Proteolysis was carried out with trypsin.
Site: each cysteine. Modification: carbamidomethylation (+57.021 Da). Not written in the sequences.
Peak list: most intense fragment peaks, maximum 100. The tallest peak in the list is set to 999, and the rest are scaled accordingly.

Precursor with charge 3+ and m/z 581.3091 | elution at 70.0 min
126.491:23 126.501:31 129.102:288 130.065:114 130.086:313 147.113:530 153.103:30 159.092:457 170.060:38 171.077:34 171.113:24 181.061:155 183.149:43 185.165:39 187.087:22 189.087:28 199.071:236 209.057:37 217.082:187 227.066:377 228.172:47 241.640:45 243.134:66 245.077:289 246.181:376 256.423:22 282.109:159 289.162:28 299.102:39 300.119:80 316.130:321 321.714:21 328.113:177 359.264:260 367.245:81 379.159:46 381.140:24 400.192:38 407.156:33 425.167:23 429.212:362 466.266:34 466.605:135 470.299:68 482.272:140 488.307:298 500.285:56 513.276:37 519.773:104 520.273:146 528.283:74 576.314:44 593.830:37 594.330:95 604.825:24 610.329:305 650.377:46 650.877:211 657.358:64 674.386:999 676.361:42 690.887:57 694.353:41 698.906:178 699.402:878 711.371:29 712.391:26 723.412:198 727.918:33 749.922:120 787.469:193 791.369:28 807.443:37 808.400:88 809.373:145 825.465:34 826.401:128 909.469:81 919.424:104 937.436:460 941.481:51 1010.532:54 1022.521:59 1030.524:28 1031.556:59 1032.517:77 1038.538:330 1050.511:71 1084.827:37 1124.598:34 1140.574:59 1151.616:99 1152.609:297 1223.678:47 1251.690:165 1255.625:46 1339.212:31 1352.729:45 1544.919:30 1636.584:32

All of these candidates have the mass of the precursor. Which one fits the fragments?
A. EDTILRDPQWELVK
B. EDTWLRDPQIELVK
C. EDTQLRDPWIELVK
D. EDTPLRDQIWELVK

It is D, EDTPLRDQIWELVK.

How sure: firm
Assigned peaks: 147.113 = y(1) | 246.181 = y(2) | 359.264 = y(3) | 488.307 = y(4) | 674.386 = y(5) | 787.469 = y(6) | 593.830 = y(9)^2 | 650.377 = y(10)^2 | 698.906 = y(11)^2 | 466.266 = y(11)^3 | 245.077 = b(2) | 129.102 = y(1)-H2O | 130.086 = y(1)-NH3 | 228.172 = y(2)-H2O | 470.299 = y(4)-H2O | 657.358 = y(5)-NH3 | 227.066 = b(2)-H2O | 328.113 = b(3)-H2O | 425.167 = b(4)-H2O | 694.353 = b(6)-H2O | 809.373 = b(7)-H2O | 937.436 = b(8)-H2O | 1050.511 = b(9)-H2O | 217.082 = a(2) | 243.134 = internal EL | 316.130 = internal WE | 367.245 = internal PLR | 400.192 = internal RDQ | 429.212 = internal IWE | 482.272 = internal PLRD | 513.276 = internal LRDQ | 528.283 = internal WELV | 610.329 = internal PLRDQ | 723.412 = internal PLRDQI | 159.092 = immonium W